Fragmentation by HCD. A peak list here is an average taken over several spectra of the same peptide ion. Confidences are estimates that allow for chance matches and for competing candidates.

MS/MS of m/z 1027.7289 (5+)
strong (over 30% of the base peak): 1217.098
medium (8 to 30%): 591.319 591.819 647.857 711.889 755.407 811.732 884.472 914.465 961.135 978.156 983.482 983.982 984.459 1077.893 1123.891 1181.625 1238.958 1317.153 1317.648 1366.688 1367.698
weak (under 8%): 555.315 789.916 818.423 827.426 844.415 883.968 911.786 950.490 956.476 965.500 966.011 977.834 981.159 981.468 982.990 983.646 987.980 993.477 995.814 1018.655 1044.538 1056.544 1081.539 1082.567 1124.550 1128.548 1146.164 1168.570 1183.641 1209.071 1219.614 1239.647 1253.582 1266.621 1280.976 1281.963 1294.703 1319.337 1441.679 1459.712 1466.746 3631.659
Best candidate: ALTSGVHTFPAVLQSSGLYSLSSVVTVPSSSLGTQTYIC[Carbamidomethyl]NVNHKPSNTK (prob. 90%)
PTMs: carbamidomethylation on C39 | Molecular formula: C225H361N61O74S | Theoretical neutral mass: 5133.6081 Da | Explained intensity: 60% | Cleavages seen: 17 of 48 | Stretches of unproven order: A1-F9, P10-A11, S16-G17, S20-S22, S23-V24, S31-L32, G33-K49
Ion assignments:
y17^2+ 981.47
y19^2+ 1081.54
y21^2+ 1168.57
y22^2+ 1217.10
y22^3+ 811.73
y23^2+ 1266.62
y24^2+ 1317.15
y25^2+ 1366.69
y27^2+ 1459.71
y36^3+ 1280.98
b9 914.47
b11 1082.57
b12 1181.63
b12^2+ 591.32
b13 1294.70
b13^2+ 647.86
b14^2+ 711.89
b15^2+ 755.41
b17^2+ 827.43
b18^2+ 883.97
b19^2+ 965.50
b16-H2O^2+ 789.92
b17-H2O^2+ 818.42
b19-H2O^2+ 956.48
b21-H2O^2+ 1056.54
b12^2+ isotope 591.82
b18^2+ isotope 884.47
b19^2+ isotope 966.01
y24^2+ isotope 1317.65